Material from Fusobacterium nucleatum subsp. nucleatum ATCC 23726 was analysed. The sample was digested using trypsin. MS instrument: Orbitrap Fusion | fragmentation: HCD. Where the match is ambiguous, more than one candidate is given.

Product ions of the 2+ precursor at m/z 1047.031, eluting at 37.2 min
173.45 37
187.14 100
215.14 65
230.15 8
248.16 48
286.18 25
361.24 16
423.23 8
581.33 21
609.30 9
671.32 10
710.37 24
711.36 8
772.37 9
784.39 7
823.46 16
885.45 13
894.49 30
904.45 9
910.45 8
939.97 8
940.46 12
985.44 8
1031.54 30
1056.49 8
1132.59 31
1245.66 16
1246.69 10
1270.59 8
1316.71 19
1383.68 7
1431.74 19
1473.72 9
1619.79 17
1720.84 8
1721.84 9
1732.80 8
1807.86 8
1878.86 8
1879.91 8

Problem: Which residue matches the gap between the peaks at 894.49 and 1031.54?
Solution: The residue matching the gap of 137.05 is histidine (H), residue mass 137.06.

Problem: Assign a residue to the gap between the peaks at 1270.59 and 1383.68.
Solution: Observed 113.09, residue mass 113.08, matched to leucine or isoleucine (L/I).

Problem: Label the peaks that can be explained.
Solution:
187.14	a(2)
215.14	b(2)
248.16	y(2)
1132.59	y(10)
1031.54	y(9)
894.49	y(8)
286.18	b(3)
710.37	y(6)
581.33	y(5)
1316.71	y(12)
1431.74	y(13)
1619.79	y(15)
361.24	y(3)
1245.66	y(11)
823.46	y(7)
940.46	y(18)²⁺ M+1
1721.84	y(16) M+1
904.45	y(17)²⁺
423.23	internal-ALTH
1270.59	b(13)
230.15	y(2)-H2O
939.97	y(18)²⁺
1807.86	y(17)
1732.80	b(17)
1720.84	y(16)
1383.68	b(14)

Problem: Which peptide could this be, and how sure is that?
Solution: TIASTGMDALTHAIEGYITK (confident, 99%)